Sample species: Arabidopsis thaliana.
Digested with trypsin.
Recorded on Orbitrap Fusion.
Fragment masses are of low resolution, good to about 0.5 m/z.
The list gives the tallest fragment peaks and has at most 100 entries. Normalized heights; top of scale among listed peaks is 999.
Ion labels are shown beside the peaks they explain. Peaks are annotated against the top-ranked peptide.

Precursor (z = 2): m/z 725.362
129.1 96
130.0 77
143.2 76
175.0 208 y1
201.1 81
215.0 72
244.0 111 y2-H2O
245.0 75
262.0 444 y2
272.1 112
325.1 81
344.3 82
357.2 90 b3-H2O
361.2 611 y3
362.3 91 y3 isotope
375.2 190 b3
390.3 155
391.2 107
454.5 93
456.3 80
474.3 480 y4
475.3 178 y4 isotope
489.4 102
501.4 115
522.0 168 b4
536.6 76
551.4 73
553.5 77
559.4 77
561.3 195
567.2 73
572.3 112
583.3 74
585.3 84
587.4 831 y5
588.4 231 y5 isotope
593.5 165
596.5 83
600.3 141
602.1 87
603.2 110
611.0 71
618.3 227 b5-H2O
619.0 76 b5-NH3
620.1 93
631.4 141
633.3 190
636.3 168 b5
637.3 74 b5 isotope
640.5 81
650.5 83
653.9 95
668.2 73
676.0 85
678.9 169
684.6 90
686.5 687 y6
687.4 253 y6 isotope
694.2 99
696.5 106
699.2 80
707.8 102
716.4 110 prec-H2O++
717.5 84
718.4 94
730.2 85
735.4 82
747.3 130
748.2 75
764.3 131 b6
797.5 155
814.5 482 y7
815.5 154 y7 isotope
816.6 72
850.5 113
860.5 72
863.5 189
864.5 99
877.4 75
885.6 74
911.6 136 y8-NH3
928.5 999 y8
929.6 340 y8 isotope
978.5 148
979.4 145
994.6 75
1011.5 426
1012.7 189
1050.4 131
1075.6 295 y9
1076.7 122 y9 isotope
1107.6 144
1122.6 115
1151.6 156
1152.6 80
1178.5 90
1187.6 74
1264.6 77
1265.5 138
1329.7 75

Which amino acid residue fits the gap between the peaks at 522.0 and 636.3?
The gap comes to 114.3. The residue that fits is asparagine (N), residue mass 114.0.

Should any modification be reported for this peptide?
Yes, the following: oxidation on M4.

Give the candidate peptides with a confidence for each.
MDQM(ox)NQVLIVSR (very high)

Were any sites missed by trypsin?
No missed sites.

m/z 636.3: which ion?
mz=636.3; ion=b5; description=the first 5 residues (MDQMN), charge 1+

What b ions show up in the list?
b3, b4, b5 and b6.